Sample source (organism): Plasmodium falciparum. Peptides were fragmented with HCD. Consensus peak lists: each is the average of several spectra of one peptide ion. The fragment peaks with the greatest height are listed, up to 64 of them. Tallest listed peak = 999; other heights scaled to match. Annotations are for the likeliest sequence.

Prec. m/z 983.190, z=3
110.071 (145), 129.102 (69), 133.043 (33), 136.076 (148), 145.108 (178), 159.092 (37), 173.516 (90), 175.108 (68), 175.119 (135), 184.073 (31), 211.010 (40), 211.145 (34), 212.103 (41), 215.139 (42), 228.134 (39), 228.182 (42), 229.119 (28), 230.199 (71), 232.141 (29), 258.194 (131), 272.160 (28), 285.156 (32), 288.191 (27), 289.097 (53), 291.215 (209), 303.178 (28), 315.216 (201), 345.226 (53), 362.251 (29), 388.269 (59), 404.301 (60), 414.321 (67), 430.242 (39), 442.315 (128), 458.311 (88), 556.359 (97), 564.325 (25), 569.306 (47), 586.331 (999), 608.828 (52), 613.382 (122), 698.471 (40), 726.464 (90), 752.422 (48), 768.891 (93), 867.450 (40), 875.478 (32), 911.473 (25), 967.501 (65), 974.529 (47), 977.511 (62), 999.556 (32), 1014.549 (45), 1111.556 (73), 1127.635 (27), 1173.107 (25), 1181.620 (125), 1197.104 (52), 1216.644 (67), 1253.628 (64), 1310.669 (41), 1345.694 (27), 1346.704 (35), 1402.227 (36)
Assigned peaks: 133.043 (imm(C(cam))), 136.076 (imm(Y)), 145.108 (cleaved tag), 175.119 (y1), 228.134 (internal LN), 230.199 (a1), 258.194 (b1), 285.156 (y5-NH3^2), 289.097 (internal C(cam)Q), 303.178 (y2), 414.321 (a3), 442.315 (b3), 556.359 (b4), 569.306 (y5-NH3), 586.331 (y5), 608.828 (y9^2), 613.382 (b5), 698.471 (a6), 726.464 (b6), 967.501 (y15^2), 977.511 (p-NH3^3), 1014.549 (b8), 1111.556 (y17^2), 1127.635 (b9), 1173.107 (b18-NH3^2), 1181.620 (b18^2), 1216.644 (y9), 1253.628 (y20^2), 1345.694 (y22^2)
Best match: (itraq4)-LALNGIC(cam)QLYEQAIK(itraq4)ENDPSVQR, probability 99%
Calculated mass: 2946.5477 Da; Order taken from the database: A2-L3, C7-Q8, Y10-I14, K15-D18, P19-V21